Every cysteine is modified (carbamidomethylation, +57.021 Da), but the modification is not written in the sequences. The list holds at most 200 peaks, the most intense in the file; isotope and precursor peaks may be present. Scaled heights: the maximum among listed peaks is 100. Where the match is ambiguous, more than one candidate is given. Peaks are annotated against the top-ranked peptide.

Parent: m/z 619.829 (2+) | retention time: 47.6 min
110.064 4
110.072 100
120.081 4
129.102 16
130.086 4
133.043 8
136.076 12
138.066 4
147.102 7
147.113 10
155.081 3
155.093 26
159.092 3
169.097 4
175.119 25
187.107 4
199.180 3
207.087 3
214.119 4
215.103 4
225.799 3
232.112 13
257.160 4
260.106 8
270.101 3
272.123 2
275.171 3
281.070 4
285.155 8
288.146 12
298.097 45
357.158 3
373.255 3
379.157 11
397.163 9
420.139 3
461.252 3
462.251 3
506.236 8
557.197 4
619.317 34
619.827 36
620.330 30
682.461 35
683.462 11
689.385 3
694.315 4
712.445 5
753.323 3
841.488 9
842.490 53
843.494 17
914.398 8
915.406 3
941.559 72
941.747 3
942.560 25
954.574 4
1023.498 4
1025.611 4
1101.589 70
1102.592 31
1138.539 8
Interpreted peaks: 110.072 imm H | 133.043 imm C(cam) | 175.119 y(1)+ | 232.112 int CV-CO | 257.160 y(2)-NH3+ | 260.106 int CV | 270.101 a(2)+ | 298.097 b(2)+ | 357.158 int VCP | 373.255 y(3)+ | 379.157 b(3)-H2O+ | 397.163 b(3)+ | 420.139 int CVC | 557.197 b(4)+ | 619.827 precursor++ | 620.330 precursor++ isotope | 682.461 y(6)+ | 683.462 y(6)+ isotope | 753.323 b(6)+ | 842.490 y(7)+ | 843.494 y(7)+ isotope | 941.559 y(8)+ | 942.560 y(8)+ isotope | 1101.589 y(9)+ | 1102.592 y(9)+ isotope
Proposed peptide: HCVCPVIVVR (almost certain)
PTMs: only the fixed ones
Formula: C53H91N17O13S2
Bond coverage: 7 of 9
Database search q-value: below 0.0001
Observed mass: 1237.643 Da
Likely also present: VNALENVVKPR [z=2] - 214.119 b(2)+ | 285.155 b(3)+ | 712.445 y(6)+ | 841.488 y(7)+ | 954.574 y(8)+ | 1025.611 y(9)+

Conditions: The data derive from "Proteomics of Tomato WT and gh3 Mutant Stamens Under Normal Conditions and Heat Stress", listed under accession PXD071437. Source organism: Solanum lycopersicum. Conditions of this sample: strain: Micro-Tom; material: stamens from 10 mm floral buds. Digest: trypsin. Instrument for these spectra: Q Exactive.